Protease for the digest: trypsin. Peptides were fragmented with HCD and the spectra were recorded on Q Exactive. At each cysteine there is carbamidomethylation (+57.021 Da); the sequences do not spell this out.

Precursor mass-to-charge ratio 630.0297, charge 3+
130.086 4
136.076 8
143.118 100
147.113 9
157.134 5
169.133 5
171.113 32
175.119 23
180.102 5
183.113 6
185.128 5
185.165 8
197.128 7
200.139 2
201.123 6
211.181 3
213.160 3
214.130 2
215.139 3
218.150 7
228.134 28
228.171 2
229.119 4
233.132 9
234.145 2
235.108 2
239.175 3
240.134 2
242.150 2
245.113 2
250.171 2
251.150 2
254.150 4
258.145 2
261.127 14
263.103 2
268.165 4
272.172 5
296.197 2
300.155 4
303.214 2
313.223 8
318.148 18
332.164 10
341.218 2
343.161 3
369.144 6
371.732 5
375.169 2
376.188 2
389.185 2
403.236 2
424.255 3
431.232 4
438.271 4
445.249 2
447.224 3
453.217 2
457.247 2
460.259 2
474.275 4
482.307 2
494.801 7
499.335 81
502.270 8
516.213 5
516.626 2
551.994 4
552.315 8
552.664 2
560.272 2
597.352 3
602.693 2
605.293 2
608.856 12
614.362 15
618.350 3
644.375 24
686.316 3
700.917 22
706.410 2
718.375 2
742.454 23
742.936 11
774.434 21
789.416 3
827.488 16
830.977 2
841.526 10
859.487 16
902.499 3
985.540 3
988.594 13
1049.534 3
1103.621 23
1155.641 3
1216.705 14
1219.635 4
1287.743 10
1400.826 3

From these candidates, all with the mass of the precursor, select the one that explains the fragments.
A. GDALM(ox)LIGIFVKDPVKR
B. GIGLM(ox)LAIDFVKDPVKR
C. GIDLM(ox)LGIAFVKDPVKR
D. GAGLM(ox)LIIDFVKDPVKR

Answer: B (GIGLM(ox)LAIDFVKDPVKR). Counting the matched b and y ions gives 10 for A, 24 for B, 12 for C and 14 for D.

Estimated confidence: near certain
Peaks accounted for:
ion	m/z
y1	175.119
y2	303.214
y4	499.335
y4(2+)	250.171
y5	614.362
y6	742.454
y6(2+)	371.732
y7	841.526
y8	988.594
y8(2+)	494.801
y9	1103.621
y9(2+)	552.315
y10	1216.705
y10(2+)	608.856
y11	1287.743
y11(2+)	644.375
y12	1400.826
y12(2+)	700.917
y13(2+)	774.434
y14(2+)	830.977
y15(2+)	859.487
b2	171.113
b3	228.134
b4	341.218
y4-17	482.307
y15-64(2+)	827.488
b5-64	424.255
a2	143.118
a3	200.139
a4	313.223
internal-LA-28	157.134
internal-PV-28	169.133
internal-LA	185.128
internal-PV	197.128
internal-ID-28	201.123
internal-VK	228.171
internal-ID	229.119
internal-LM(ox)-28	233.132
internal-DF-28	235.108
internal-LM(ox)	261.127
internal-DF	263.103
internal-AID	300.155
internal-GLM(ox)	318.148
internal-M(ox)LA	332.164
internal-IDF	376.188
internal-IGLM(ox)	431.232
internal-LM(ox)LA	445.249
internal-AIDF	447.224